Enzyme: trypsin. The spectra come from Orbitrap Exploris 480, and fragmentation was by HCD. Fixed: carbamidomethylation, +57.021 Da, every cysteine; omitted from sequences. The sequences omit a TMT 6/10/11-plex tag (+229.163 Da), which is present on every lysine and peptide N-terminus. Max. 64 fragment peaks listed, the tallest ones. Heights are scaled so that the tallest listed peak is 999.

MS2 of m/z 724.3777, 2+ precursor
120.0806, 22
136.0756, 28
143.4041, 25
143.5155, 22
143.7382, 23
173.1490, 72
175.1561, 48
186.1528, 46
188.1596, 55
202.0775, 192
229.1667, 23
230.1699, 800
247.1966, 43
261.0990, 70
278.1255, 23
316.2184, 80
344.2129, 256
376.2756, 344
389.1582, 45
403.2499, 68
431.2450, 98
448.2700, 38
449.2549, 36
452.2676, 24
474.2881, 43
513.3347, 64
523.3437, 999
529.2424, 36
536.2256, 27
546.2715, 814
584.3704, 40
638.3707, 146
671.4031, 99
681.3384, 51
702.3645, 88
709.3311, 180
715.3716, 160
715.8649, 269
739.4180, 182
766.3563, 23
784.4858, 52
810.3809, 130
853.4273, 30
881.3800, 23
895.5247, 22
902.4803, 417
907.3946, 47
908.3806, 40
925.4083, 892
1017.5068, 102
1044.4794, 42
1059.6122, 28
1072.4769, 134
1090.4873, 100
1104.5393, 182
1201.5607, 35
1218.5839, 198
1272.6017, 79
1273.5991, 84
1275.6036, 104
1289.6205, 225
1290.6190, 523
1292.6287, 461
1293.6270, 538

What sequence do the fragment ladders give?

Since the precursor at m/z 724.3777 has charge 2+, its neutral mass is 1446.741 Da.

From the C-terminus, the y series, with water plus one proton (19.018) as its origin:
y1 376.2756: +357.2578 = K(+229.16)
y2 523.3437: +147.0681 = F
y3 638.3707: +115.0270 = D
y4 739.4180: +101.0473 = T
y5 902.4803: +163.0623 = Y
y6 1017.5068: +115.0265 = D
y7 1104.5393: +87.0325 = S
From the last y ion to the intact peptide (MH+): 343.21 = N with the terminal +229.16

Stepping through the b ions from the N-terminus, beginning from a proton (1.007):
b1 344.2129: +343.2056 = N with the terminal +229.16
b2 431.2450: +87.0321 = S
b3 546.2715: +115.0265 = D
b4 709.3311: +163.0596 = Y
b5 810.3809: +101.0498 = T
b6 925.4083: +115.0274 = D
b7 1072.4769: +147.0686 = F
Difference between MH+ less water and the last b ion: 357.26 = K(+229.16)

The spectrum is assigned to NSDYTDFK, calculated mass 1446.740 Da.

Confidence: almost certain
Fragment annotation:
  120.0806 immonium F
  136.0756 immonium Y
  230.1699 tag ion
  316.2184 a1
  344.2129 b1
  376.2756 y1
  403.2499 a2
  431.2450 b2
  523.3437 y2
  529.2424 b3-NH3
  546.2715 b3
  638.3707 y3
  681.3384 a4
  709.3311 b4
  715.3716 precursor-H2O++
  715.8649 precursor-NH3++
  739.4180 y4
  810.3809 b5
  902.4803 y5
  907.3946 b6-H2O
  908.3806 b6-NH3
  925.4083 b6
  1017.5068 y6
  1044.4794 a7
  1072.4769 b7
  1104.5393 y7